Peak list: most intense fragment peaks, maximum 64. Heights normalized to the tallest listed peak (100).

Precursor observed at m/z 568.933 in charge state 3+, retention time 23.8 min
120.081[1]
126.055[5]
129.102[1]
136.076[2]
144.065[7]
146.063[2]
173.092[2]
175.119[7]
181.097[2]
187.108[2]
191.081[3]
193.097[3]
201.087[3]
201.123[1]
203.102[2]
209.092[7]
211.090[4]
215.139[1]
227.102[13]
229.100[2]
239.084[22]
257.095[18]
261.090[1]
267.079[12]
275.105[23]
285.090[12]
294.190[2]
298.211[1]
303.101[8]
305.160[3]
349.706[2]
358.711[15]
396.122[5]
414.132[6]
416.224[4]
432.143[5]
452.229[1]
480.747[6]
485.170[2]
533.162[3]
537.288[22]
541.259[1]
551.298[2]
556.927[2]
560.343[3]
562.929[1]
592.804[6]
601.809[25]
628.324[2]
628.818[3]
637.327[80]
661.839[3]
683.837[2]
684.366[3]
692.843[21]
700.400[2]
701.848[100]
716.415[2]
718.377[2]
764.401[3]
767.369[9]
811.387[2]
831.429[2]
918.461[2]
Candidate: (+42.01)-EMEAELEDERKQR, firm, 99%
Share of listed intensity explained: 72%
From protein: Myosin-9 (MYH9, P35579)
Position in protein: 1593-1605
Organism: Homo sapiens
Measured neutral mass: 1703.777 Da
Annotated peaks:
- 701.85: y11++
- 637.33: y10++
- 601.81: y9++
- 275.11: a2
- 537.29: y8++
- 692.84: y11-H2O++
- 358.71: y5++
- 285.09: b2-H2O
- 767.37: y12++
- 303.10: b2
- 144.07: a1
- 175.12: y1
- 414.13: b3-H2O
- 592.80: y9-H2O++
- 480.75: y7++
- 432.14: b3
- 416.22: y6++
- 628.82: y10-NH3++
- 201.09: internal-EA
- 716.42: y5
- 485.17: b4-H2O
- 628.32: y10-H2O++
- 294.19: y4++
- 173.09: internal-EA-CO
- 349.71: y5-H2O++
- 562.93: p-H2O+++
- 261.09: internal-ME

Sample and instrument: The analysed material came from Homo sapiens. SILAC-labelled A549 cells stimulated with TNF-alpha; tryptic digests enriched for phosphopeptides (TiO2) or diGly peptides (anti-K-GG, SCX fractions); FLAG-TNF receptor complex pull-downs separated by SDS-PAGE with in-gel digestion; LC-MS/MS on Q Exactive. Sample conditions: strain: A549; material: cells; treatment: TNF-alpha; extract: FLAG-TNF receptor complex pull-down, in-gel digestion; method: SILAC labelling; fraction: 2. Cleavage enzyme: trypsin. The peptide ions were fragmented by HCD.